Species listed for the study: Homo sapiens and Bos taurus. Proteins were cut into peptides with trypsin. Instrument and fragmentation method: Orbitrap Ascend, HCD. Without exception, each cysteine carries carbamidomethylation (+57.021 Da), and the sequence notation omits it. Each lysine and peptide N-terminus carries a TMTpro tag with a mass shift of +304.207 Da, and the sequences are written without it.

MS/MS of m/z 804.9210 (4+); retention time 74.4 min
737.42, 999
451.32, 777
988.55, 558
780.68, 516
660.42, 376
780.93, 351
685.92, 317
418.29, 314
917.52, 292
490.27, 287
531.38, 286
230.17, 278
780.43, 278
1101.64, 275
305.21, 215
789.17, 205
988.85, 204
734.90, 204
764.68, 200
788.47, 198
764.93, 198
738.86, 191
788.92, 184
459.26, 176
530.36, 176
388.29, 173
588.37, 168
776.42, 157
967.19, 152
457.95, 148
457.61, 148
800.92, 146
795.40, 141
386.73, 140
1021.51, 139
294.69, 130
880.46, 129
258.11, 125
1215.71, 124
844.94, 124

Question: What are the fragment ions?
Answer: 451.32 [y1 +K], 588.37 [y2 +H], 294.69 [y2^2], 386.73 [y4^2 +PS], 734.90 [y7^2 +PKS(ph)], 490.27 [y7^3], 418.29 [b1 +L], 531.38 [b2 +L], 660.42 [b3 +E], 788.47 [b4 +Q], 917.52 [b5 +E], 988.55 [b6 +A], 1101.64 [b7 +L], 685.92 [y7-98^2], 780.43 [precursor-98^4], 788.92 [precursor-64^4], 258.11 [internal-EQ], 530.36 [internal-PK], 305.21 [tag ion], 780.68 [precursor-98^4 13C], 780.93 [precursor-98^4 13C2], 789.17 [precursor-64^4 13C]

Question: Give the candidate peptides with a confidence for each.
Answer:
1. LLEQEALM(ox)EQQDPKS(ph)PSHK (90%)
2. LLEQEALM(ox)EQQDPKSPS(ph)HK (10%)
The fragments leave the site open.